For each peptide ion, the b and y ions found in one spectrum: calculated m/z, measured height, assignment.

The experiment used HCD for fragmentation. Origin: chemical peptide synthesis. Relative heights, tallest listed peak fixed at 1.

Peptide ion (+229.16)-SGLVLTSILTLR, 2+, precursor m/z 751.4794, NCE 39
175.119|0.97 y1
288.203|0.16 y2
317.202|0.42 b1
374.224|0.42 b2
389.251|0.14 y3
487.308|0.96 b3
502.335|0.12 y4
586.376|1.00 b4
615.419|0.10 y5
699.460|0.58 b5
702.451|0.18 y6
800.508|0.33 b6
803.499|0.34 y7
887.540|0.61 b7
916.583|0.51 y8
1000.624|0.27 b8
1015.651|0.46 y9
1113.708|0.17 b9
1128.735|0.11 y10
1185.757|0.37 y11
1214.756|0.10 b10
1327.840|0.13 b11

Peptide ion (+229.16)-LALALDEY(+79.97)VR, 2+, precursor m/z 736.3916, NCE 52
175.119|0.99 y1
274.187|0.13 y2
343.254|0.90 b1
414.291|1.00 b2
517.217|0.14 y3
527.375|0.54 b3
598.413|0.42 b4
646.260|0.22 y4
711.497|0.05 b5
761.287|0.03 y5
826.524|0.17 b6
874.371|0.02 y6
955.566|0.02 b7

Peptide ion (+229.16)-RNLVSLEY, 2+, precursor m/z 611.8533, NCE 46
182.081|1.00 y1
356.737|0.57 b4++
400.253|0.67 b5++
456.795|0.05 b6++
500.314|0.50 b2
521.316|0.05 b7++
613.398|0.60 b3
712.467|0.43 b4
799.499|0.52 b5
912.583|0.05 b6

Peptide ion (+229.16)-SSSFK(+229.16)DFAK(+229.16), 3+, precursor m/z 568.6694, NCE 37
317.202|0.14 b1
376.276|0.34 y1
404.234|0.18 b2
447.313|0.21 y2
491.266|0.10 b3
498.300|0.09 b5++
533.837|0.07 y5++
555.813|1.00 b6++
594.381|0.68 y3
607.371|0.09 y6++
629.348|0.14 b7++
638.335|0.09 b4
650.887|0.17 y7++
664.866|0.21 b8++
694.403|0.24 y8++
709.408|0.19 y4
1110.620|0.06 b6

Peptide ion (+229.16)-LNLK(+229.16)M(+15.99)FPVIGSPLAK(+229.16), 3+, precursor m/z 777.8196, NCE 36
329.228|0.13 y4++
343.254|0.27 b1
376.276|0.68 y1
447.313|0.46 y2
457.297|0.09 b2
464.323|0.28 b4++
537.841|0.20 b5++
555.858|0.05 y9++
560.397|0.13 y3
570.381|0.12 b3
611.375|0.49 b6++
657.450|1.00 y4
659.901|0.14 b7++
709.436|0.46 b8++
744.482|0.25 y5
765.978|0.16 b9++
794.488|0.12 b10++
801.503|0.89 y6
838.005|0.13 b11++
914.587|0.51 y7
927.639|0.11 b4
1013.656|0.12 y8
1074.675|0.04 b5
1110.708|0.51 y9
1221.743|0.05 b6
1257.777|0.08 y10

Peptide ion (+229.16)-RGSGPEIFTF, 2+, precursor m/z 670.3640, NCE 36
166.086|0.12 y1
267.134|0.17 y2
342.703|0.04 b5++
386.271|0.03 b1
407.224|1.00 b6++
463.766|0.36 b7++
537.301|0.26 b8++
587.346|0.03 b4
587.825|0.08 b9++
684.399|0.02 b5
813.442|0.72 b6
926.526|0.27 b7
1073.594|0.10 b8

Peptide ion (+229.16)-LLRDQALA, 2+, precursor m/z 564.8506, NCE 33
203.139|0.19 y2
274.176|0.02 y3
343.254|0.11 b1
364.237|0.71 b4++
402.235|0.03 y4
428.266|0.21 b5++
456.338|0.06 b2
463.785|0.49 b6++
520.327|1.00 b7++
673.363|0.04 y6
727.466|0.11 b4
786.447|0.12 y7
926.562|0.08 b6

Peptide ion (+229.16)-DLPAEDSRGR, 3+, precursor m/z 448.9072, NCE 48
175.119|0.13 y1
194.624|0.02 y3++
232.140|0.26 y2
238.140|0.68 y4++
295.654|0.04 y5++
345.197|1.00 b1
360.175|0.01 y6++
395.694|0.02 y7++
444.220|0.15 y8++
458.281|0.48 b2
475.274|0.05 y4
500.762|0.03 y9++
555.334|0.05 b3
626.371|0.05 b4
790.380|0.01 y7

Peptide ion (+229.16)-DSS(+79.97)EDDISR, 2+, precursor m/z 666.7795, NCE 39
175.119|0.79 y1
262.151|0.11 y2
345.197|0.42 b1
375.235|1.00 y3
490.262|0.43 y4
605.289|0.14 y5
734.332|0.08 y6
958.324|0.08 b6

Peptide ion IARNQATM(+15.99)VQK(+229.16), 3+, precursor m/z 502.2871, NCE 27
185.128|0.06 b2
252.671|0.09 y2++
302.205|0.11 y3++
375.723|0.08 y4++
376.276|0.64 y1
378.212|0.12 b7++
451.729|0.25 b8++
504.334|1.00 y2
583.331|0.08 b5
603.403|0.44 y3
654.368|0.18 b6
696.385|0.17 y10++
750.438|0.11 y4
755.416|0.21 b7
902.451|0.24 b8

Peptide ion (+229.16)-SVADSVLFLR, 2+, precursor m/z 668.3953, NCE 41
175.119|1.00 y1
288.203|0.14 y2
317.202|0.45 b1
416.271|0.23 b2
435.271|0.11 y3
487.308|0.17 b3
548.355|0.09 y4
602.335|0.74 b4
647.424|0.05 y5
689.367|0.84 b5
734.456|0.90 y6
788.435|0.76 b6
849.483|0.08 y7
901.519|0.40 b7
920.520|0.15 y8
1019.588|0.11 y9
1048.588|0.07 b8

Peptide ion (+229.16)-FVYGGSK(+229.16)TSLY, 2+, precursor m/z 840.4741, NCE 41
182.081|0.03 y1
377.239|1.00 b1
476.307|0.52 b2
599.355|0.08 b7++
639.370|0.24 b3
649.879|0.10 b8++
693.395|0.11 b9++
696.392|0.15 b4
753.413|0.09 b5
927.535|0.06 y6
984.556|0.08 y7
1041.578|0.28 y8
1204.641|0.18 y9
1303.710|0.08 y10